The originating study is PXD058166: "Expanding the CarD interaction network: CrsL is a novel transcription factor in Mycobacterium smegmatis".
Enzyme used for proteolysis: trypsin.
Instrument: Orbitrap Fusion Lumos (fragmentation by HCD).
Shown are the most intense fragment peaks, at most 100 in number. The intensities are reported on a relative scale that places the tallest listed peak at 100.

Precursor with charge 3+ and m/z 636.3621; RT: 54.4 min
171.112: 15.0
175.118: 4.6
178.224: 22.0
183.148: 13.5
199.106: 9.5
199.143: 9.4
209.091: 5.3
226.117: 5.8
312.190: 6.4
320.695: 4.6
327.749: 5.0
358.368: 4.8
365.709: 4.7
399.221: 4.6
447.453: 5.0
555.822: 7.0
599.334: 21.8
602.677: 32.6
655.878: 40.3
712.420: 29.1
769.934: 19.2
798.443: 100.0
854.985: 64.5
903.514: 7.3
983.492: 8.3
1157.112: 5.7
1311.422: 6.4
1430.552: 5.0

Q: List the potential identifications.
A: TPLGDILSPLQGSPLSRR
Chance of being right: 0.99

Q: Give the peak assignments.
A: 171.112 (a2), 175.118 (y1), 199.106 (b2), 312.190 (b3), 399.221 (int(LGDI)), 555.822 (y10++), 599.334 (y11++), 602.677 (y17+++), 655.878 (y12++), 712.420 (y13++), 769.934 (y14++), 798.443 (y15++), 854.985 (y16++), 903.514 (y17++)